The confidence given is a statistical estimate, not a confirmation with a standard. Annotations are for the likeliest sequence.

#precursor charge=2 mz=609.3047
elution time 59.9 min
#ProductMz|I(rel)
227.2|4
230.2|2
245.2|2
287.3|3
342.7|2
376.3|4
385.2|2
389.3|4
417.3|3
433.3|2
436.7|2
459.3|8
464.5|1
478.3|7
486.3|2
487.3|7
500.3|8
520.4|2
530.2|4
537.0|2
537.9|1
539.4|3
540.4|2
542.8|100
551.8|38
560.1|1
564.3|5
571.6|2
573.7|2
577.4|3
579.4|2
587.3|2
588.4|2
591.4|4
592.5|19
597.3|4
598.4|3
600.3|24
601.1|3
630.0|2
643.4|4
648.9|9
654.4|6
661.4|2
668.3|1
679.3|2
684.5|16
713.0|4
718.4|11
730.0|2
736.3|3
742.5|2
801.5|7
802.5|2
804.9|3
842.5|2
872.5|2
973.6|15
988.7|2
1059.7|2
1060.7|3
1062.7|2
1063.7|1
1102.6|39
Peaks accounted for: 245.2 y2 | 500.3 y5 | 661.4 b4 | 718.4 b5 | 872.5 b7 | 973.6 b8 | 1102.6 b9 | 227.2 y2-H2O | 385.2 y4-H2O | 539.4 y6-H2O | 643.4 b4-H2O | 600.3 precursor-H2O^2+
Proposed peptide: [TMT6plex]-SWTGGPGTEP
Probability: 0.99
Mods: a TMT 6/10/11-plex tag on the N-terminus; Calculated mass: 1216.5927 Da; Bonds covered: 5 of 9; Protein: Small integral membrane protein 26 (SMIM26, A0A096LP01); Position in protein: 86-95; Neutral mass: 1216.595 Da

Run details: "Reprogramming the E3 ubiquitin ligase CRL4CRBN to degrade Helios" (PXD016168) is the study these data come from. Organism(s): Homo sapiens. Experimental condition: run type: fraction series; strain: Jurkat; material: cells; health: T-cell acute lymphoblastic leukemia cell line; time: 4 hours; tmt channels: vehicle (DMSO) x3, ALV1 1 µM, ALV2 1 µM; fraction: 17. enzyme=trypsin. Measured on Orbitrap Fusion Lumos (CID). MS2 resolution: low (0.5 m/z tolerance).